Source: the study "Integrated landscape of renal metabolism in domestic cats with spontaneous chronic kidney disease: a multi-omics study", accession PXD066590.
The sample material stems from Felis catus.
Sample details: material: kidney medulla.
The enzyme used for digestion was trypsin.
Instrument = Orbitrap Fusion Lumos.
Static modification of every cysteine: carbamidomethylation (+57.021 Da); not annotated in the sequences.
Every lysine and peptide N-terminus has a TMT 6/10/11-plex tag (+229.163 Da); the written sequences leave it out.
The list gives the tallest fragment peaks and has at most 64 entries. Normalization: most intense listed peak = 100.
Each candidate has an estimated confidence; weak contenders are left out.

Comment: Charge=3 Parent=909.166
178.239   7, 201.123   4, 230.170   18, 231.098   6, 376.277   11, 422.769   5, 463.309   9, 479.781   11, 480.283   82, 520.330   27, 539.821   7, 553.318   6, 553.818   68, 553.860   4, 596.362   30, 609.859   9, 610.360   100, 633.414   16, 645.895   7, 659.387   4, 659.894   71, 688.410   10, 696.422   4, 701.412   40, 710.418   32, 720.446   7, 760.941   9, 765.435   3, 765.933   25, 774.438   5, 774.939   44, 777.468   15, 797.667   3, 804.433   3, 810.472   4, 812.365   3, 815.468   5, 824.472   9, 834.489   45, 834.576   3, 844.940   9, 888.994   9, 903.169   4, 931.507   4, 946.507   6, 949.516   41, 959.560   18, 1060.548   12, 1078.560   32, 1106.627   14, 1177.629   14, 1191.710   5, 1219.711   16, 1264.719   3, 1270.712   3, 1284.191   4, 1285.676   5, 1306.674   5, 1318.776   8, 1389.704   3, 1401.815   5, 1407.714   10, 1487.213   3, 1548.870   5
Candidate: EKGADFLVTEVEN[Deamidated]GGSLGSK - probable, 95%
Modifications: deamidation on N13
Molecular formula: C111[13C]12H200N25[15N]3O40
Calculated mass: 2724.4790 Da
Bond coverage: 16 of 19
Protein match: Pyruvate kinase PKM (PKM, P11979)
Fragment matches: 376.277 = y1 | 463.309 = y2 | 520.330 = y3 | 633.414 = y4 | 720.446 = y5 | 777.468 = y6 | 834.489 = y7 | 949.516 = y8 | 1078.560 = y9 | 1177.629 = y10 | 1306.674 = y11 | 1407.714 = y12 | 422.769 = b4^2 | 959.560 = b5 | 480.283 = b5^2 | 1106.627 = b6 | 553.818 = b6^2 | 1219.711 = b7 | 610.360 = b7^2 | 1318.776 = b8 | 659.894 = b8^2 | 710.418 = b9^2 | 1548.870 = b10 | 774.939 = b10^2 | 824.472 = b11^2 | 888.994 = b12^2 | 946.507 = b13^2 | 931.507 = y8-H2O | 1060.548 = y9-H2O | 1389.704 = y12-H2O | 1401.815 = b9-H2O | 701.412 = b9-H2O^2 | 765.933 = b10-H2O^2 | 815.468 = b11-H2O^2 | 1191.710 = a7 | 903.169 = precursor-H2O^3 | 201.123 = internal VT | 231.098 = internal TE | 230.170 = cleaved tag